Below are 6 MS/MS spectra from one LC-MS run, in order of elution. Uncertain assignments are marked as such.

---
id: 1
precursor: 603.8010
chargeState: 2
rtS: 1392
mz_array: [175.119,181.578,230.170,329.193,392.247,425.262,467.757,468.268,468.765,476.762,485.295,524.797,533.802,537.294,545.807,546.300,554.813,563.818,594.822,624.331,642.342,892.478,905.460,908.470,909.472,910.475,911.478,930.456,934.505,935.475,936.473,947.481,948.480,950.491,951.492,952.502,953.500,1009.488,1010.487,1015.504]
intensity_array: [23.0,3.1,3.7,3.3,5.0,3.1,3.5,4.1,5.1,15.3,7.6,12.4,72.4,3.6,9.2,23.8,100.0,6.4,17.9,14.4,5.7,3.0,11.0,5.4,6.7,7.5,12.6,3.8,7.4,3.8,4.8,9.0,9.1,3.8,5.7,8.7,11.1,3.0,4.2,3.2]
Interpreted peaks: 175.119 y1 | 485.295 y4 | 392.247 b1 | 468.268 y4-NH3 | 537.294 b2-H2O | 624.331 b3-H3PO4 | 934.505 b6-H3PO4 | 467.757 b6-H3PO4(2+) | 554.813 precursor-H3PO4(2+)
Leading candidate: [TMTpro]-SYS[Phospho]PGRR, 0.95
Modifications: a TMTpro tag on the N-terminus and phosphorylation on S3

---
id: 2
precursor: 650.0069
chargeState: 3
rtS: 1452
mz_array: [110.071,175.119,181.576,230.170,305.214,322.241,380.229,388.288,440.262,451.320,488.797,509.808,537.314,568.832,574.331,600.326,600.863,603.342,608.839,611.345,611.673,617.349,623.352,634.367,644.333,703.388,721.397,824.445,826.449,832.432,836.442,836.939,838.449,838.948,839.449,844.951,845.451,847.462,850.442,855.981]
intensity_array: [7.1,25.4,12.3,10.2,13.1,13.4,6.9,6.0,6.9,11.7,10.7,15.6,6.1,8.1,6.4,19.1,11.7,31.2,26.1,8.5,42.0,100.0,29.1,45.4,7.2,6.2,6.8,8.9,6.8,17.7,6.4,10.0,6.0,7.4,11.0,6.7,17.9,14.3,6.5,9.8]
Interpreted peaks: 175.119 y1 | 440.262 y4 | 537.314 y5 | 634.367 y6 | 509.808 b6(2+) | 574.331 b7(2+) | 703.388 y7-H3PO4 | 832.432 y8-H3PO4 | 608.839 b8-H3PO4(2+) | 617.349 precursor-H3PO4(3+) | 644.333 precursor-NH3(3+) | 305.214 tag ion
Leading candidate: [TMTpro]-SNSLRRES[Phospho]PPPPAR, 0.65; else [TMTpro]-S[Phospho]NSLRRESPPPPAR, 0.20

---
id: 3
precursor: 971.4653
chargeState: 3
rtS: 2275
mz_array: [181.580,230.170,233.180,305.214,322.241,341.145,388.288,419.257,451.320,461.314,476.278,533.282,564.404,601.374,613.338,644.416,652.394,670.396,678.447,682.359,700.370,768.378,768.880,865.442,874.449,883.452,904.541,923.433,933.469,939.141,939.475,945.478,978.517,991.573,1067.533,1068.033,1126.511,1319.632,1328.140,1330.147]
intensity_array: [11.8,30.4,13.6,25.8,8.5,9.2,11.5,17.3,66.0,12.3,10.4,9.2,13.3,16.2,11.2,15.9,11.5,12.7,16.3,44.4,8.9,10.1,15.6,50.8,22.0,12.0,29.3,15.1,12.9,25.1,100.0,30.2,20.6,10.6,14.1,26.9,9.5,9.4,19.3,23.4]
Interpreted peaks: 451.320 y1 | 564.404 y2 | 678.447 y3 | 904.541 y5 | 991.573 y6 | 419.257 b1 | 476.278 b2 | 613.338 b3 | 700.370 b4 | 682.359 b4-H2O | 768.378 b12-H3PO4(2+) | 341.145 internal PEN | 305.214 tag ion | 768.880 b12-H3PO4(2+) isotope
Leading candidate: [TMTpro]-NGHSPERPTAS[Phospho]DC[Carbamidomethyl]QSPENIK[TMTpro], 0.50; else [TMTpro]-NGHSPERPT[Phospho]ASDC[Carbamidomethyl]QSPENIK[TMTpro], 0.25; else [TMTpro]-NGHS[Phospho]PERPTASDC[Carbamidomethyl]QSPENIK[TMTpro], 0.25

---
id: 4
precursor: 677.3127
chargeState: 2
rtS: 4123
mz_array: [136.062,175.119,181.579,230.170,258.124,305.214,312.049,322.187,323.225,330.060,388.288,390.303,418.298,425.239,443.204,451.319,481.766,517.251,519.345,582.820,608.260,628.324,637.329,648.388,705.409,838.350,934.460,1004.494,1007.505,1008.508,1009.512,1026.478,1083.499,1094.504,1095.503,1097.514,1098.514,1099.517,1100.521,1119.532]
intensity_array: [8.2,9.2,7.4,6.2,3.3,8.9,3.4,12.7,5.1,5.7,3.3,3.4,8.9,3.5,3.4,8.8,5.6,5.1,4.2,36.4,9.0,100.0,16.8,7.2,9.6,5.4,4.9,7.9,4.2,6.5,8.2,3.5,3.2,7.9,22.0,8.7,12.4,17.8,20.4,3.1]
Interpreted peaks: 175.119 y1 | 322.187 y2 | 418.298 b1 | 519.345 b2 | 648.388 b3 | 705.409 b4 | 608.260 y5-H3PO4 | 838.350 y7-H3PO4 | 934.460 b6-H3PO4 | 390.303 a1 | 628.324 precursor-H3PO4(2+) | 305.214 tag ion
Leading candidate: [TMTpro]-LTEGC[Carbamidomethyl]S[Phospho]FR, 0.99
Modifications: a TMTpro tag on the N-terminus, carbamidomethylation on C5 and phosphorylation on S6

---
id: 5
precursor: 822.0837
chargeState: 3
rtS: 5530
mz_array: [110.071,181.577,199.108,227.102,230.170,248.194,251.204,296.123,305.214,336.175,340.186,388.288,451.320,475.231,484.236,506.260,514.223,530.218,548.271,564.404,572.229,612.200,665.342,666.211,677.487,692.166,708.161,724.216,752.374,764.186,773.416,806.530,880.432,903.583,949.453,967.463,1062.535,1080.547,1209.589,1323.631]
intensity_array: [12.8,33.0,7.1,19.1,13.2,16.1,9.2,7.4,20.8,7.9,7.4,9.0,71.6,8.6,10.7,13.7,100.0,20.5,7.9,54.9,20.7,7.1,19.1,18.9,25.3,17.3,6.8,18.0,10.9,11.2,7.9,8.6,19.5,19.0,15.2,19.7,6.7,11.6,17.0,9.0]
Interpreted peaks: 451.320 y1 | 564.404 y2 | 677.487 y3 | 806.530 y4 | 903.583 y5 | 665.342 b4 | 752.374 b5 | 880.432 b6 | 967.463 b7 | 1080.547 b8 | 1209.589 b9 | 1323.631 b10 | 949.453 b7-H2O | 1062.535 b8-H2O | 199.108 internal PE-CO | 227.102 internal PE | 340.186 internal PEI | 305.214 tag ion
Leading candidate: [TMTpro]-GSSESQSLENAS[Phospho]PEILK[TMTpro], 0.99
Modifications: a TMTpro tag on the N-terminus, phosphorylation on S12 and a TMTpro tag on K17

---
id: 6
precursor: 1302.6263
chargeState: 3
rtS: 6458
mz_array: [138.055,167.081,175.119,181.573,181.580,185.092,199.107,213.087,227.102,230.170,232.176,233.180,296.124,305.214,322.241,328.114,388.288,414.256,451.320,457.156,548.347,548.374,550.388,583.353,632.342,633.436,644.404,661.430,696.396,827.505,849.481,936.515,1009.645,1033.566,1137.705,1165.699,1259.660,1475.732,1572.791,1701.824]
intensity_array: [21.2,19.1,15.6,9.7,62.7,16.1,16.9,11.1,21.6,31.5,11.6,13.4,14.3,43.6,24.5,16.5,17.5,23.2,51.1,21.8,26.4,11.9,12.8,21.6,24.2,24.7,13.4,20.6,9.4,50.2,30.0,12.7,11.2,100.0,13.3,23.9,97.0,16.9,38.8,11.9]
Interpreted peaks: 175.119 y1 | 849.481 y7 | 936.515 y8 | 1033.566 y9 | 1259.660 y11 | 1475.732 y13 | 1572.791 y14 | 1701.824 y15 | 548.347 b2 | 661.430 b3 | 632.342 b8(2+) | 644.404 b3-NH3 | 827.505 b5-H3PO4 | 414.256 b5-H3PO4(2+) | 1165.699 b8-H3PO4 | 583.353 b8-H3PO4(2+) | 696.396 b10-H3PO4(2+) | 633.436 a3 | 167.081 internal PS-H2O | 185.092 internal PS | 199.107 internal TP | 213.087 internal PD | 227.102 internal PE | 328.114 internal PDD | 457.156 internal PDDE | 305.214 tag ion
Leading candidate: [TMTpro]-SRIPS[Phospho]PLQPETEGTPDDEPSEPEPSPSTLIYR, 0.90
Modifications: a TMTpro tag on the N-terminus and phosphorylation on S5

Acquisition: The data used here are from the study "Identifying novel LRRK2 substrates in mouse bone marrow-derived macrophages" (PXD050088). Sample organism: Mus musculus. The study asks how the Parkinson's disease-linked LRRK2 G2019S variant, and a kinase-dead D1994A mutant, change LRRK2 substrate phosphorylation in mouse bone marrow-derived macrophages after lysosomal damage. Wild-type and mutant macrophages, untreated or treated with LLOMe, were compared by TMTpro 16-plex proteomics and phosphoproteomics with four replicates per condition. Experimental condition: material: bone marrow-derived macrophages. Protease for the digest: trypsin. Note that the data were acquired on Orbitrap Eclipse with HCD fragmentation.